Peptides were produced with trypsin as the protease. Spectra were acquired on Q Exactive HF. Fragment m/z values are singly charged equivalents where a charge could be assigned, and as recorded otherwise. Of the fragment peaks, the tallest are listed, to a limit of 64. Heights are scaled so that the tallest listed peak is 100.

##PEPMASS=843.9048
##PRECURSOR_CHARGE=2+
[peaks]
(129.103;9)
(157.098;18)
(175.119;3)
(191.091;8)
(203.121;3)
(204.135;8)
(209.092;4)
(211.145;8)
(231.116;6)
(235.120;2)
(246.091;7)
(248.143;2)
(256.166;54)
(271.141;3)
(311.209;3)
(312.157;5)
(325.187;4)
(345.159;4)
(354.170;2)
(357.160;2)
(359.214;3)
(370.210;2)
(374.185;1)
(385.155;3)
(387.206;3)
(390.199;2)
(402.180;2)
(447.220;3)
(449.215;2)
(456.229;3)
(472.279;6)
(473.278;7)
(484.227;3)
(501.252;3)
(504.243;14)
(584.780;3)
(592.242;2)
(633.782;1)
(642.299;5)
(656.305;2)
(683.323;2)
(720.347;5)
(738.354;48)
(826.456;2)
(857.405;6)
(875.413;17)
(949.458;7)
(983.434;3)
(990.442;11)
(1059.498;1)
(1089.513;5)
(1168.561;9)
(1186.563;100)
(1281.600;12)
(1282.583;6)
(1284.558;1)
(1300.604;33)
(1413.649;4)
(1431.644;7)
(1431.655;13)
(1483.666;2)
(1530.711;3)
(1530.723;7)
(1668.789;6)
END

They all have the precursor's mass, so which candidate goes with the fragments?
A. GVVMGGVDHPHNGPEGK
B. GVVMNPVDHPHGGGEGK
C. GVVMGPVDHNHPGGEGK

B.

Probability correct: 0.99
Labelled peaks:
- 129.10: a2+
- 157.10: b2+
- 203.12: int VM-CO
- 204.14: y2+
- 231.12: int VM
- 235.12: int HP
- 246.09: int MN
- 256.17: b3+
- 312.16: int PVD
- 345.16: int VMN
- 359.21: a4+
- 387.21: b4+
- 390.20: y4+
- 447.22: y5+
- 449.22: int PVDH
- 484.23: b5-NH3+
- 501.25: b5+
- 504.24: y6+
- 584.78: y12-H2O++
- 642.30: y13-NH3++
- 683.32: int PVDHPH
- 720.35: y8-H2O+
- 738.35: y8+
- 857.41: y9-H2O+
- 875.41: y9+
- 949.46: b9+
- 990.44: y10+
- 1089.51: y11+
- 1168.56: y12-H2O+
- 1186.56: y12+
- 1282.58: y13-H2O+
- 1300.60: y13+
- 1431.64: y14+
- 1483.67: b15+
- 1530.71: y15+